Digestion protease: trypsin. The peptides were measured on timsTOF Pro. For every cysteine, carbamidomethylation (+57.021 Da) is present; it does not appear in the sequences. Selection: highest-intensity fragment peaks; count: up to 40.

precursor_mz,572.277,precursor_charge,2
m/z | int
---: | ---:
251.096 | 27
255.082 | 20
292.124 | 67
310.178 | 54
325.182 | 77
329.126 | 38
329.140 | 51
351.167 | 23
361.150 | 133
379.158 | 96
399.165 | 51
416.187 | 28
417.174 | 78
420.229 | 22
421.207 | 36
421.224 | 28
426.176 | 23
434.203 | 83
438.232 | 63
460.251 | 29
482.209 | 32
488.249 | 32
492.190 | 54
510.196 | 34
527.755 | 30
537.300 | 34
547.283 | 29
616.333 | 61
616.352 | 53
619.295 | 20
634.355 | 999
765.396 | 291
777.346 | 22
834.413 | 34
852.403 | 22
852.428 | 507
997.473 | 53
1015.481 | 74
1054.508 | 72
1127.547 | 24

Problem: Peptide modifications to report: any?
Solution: No reportable modification.

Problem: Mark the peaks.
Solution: y2 310.178, y3 438.232, y4 537.300, y5 634.355, y6 765.396, y7 852.428, y8 1015.481, b3 292.124, b4 379.158, b5 510.196, y3-NH3 421.207, y7-H2O 834.413, y8-H2O 997.473, y9-H2O 1054.508, y9-H2O²⁺ 527.755, b4-H2O 361.150, b5-H2O 492.190, a4 351.167, internal-PVQY 488.249

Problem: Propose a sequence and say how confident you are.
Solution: AGYSMPVQYK
Assignment confidence: secure, 99%

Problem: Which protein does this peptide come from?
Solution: aminomethyltransferase (gcvT, A0A0H3CD57), residues 31 to 40.

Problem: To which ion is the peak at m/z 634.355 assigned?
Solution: m/z: 634.355 | Ion: y5 | Description: the last 5 residues (PVQYK), charge 1+